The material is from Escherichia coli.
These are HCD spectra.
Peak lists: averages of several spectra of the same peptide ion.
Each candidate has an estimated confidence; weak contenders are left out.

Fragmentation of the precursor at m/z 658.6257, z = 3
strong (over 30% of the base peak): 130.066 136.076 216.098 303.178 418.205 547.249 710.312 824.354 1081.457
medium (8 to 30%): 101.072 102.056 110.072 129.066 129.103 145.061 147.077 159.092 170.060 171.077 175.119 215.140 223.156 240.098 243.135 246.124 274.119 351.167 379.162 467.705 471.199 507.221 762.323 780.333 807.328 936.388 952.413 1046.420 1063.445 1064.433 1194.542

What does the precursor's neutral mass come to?
It comes to 1972.855 Da, via (m/z − 1.00728) × 3.

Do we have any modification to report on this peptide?
No modifications to list.

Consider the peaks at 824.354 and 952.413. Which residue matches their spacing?
A gap of 128.059 fits glutamine (Q), residue mass 128.059.

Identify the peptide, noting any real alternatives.
- SGAYQSWIEQNYEDRQ | 99%

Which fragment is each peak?
101.072: imm Q | 102.056: imm E | 129.066: y1-H2O | 136.076: imm Y | 145.061: b2 | 147.077: y1 | 159.092: imm W | 215.140: int IE-CO | 216.098: b3 | 243.135: int IE | 246.124: int SW-CO | 274.119: int SW | 303.178: y2 | 351.167: a4 | 379.162: b4 | 418.205: y3 | 467.705: y7-H2O²⁺ | 507.221: b5 | 547.249: y4 | 710.312: y5 | 762.323: b7-H2O | 780.333: b7 | 807.328: y6-NH3 | 824.354: y6 | 952.413: y7 | 1063.445: y8-H2O | 1064.433: y8-NH3 | 1081.457: y8 | 1194.542: y9